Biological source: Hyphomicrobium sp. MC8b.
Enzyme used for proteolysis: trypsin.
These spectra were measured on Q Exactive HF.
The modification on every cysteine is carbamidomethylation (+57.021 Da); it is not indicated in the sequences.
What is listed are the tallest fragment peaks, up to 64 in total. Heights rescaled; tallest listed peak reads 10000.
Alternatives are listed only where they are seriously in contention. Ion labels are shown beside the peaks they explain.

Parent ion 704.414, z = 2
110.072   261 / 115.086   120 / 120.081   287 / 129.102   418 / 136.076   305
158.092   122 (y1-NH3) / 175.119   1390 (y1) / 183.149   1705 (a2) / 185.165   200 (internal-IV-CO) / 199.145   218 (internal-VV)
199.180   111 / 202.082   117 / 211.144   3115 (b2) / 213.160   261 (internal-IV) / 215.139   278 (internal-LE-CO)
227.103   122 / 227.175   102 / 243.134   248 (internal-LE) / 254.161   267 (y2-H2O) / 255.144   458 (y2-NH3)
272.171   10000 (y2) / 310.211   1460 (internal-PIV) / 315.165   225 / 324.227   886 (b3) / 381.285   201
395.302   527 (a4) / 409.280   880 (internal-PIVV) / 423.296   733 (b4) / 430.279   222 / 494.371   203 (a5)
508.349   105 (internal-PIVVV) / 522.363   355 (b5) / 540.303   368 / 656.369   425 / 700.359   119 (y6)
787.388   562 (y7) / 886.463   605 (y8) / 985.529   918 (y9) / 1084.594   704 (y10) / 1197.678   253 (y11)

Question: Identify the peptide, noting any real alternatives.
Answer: LPIVVVSALEDPR - 0.99

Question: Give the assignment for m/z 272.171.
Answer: What appears at m/z 272.171 is y2, namely the last 2 residues (PR), charge 1+.